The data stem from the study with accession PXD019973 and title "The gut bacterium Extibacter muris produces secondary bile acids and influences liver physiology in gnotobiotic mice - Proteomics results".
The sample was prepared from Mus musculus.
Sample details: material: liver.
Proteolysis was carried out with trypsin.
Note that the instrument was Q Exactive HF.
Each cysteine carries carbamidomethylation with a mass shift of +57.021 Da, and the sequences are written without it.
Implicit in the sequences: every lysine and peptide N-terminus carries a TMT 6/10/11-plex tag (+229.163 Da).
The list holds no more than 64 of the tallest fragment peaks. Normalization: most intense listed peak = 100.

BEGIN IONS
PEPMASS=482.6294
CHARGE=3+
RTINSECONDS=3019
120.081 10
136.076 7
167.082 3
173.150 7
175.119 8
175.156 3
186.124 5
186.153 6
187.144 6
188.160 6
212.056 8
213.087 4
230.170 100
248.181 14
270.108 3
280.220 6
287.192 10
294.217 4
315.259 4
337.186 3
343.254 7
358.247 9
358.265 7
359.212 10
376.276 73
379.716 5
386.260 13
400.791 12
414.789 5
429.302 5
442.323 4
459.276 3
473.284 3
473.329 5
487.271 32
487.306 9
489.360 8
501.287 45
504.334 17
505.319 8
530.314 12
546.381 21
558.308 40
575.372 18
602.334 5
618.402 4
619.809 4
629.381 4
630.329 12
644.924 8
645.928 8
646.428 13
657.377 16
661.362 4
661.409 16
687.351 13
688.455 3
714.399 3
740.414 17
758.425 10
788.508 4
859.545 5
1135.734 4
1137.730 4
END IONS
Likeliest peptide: EQAVTLAQK (confidence 99%)
PTMs: only the fixed ones; Formula: C58[13C]8H114N14[15N]2O19; Bonds covered: 8 of 8; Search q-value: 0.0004; From protein: Succinate--CoA ligase [ADP-forming] subunit beta, mitochondrial (Sucla2, Q9Z2I9); Position in protein: 217-225
Peak assignments: y(1) 376.28 | y(2) 504.33 | y(3) 575.37 | y(4) 688.46 | b(1) 359.21 | b(2) 487.27 | b(3) 558.31 | b(4) 657.38 | b(5) 758.43 | y(1)-H2O 358.27 | y(2)-NH3 487.31 | b(5)-H2O 740.41 | a(2) 459.28 | a(3) 530.31 | a(4) 629.38 | whole tag 230.17